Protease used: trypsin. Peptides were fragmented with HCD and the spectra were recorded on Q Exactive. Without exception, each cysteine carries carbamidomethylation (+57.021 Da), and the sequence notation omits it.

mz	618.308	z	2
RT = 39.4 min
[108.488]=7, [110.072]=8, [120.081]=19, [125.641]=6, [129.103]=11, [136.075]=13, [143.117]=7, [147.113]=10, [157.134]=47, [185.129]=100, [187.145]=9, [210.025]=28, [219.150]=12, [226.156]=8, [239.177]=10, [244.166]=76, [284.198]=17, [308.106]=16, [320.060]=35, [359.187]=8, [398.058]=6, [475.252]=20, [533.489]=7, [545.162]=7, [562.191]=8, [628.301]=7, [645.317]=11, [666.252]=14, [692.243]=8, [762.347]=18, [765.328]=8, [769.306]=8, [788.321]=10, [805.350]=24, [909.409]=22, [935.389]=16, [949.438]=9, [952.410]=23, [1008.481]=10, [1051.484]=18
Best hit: IAVFCER(cit)DPK (0.90)
Modified residues: citrullination on R7 | Explained intensity: 61% | Backbone bonds with an ion: 7 of 9 | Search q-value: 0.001 | Neutral mass: 1234.601 Da
Ion assignments:
120.08 → imm. F
129.10 → y1-H2O
147.11 → y1
157.13 → a2
185.13 → b2
226.16 → y2-H2O
244.17 → y2
284.20 → b3
308.11 → FC internal
359.19 → y3
562.19 → CER(cit)D internal
628.30 → y5-NH3
645.32 → y5
788.32 → y6-NH3
805.35 → y6
935.39 → y7-NH3
952.41 → y7
1051.48 → y8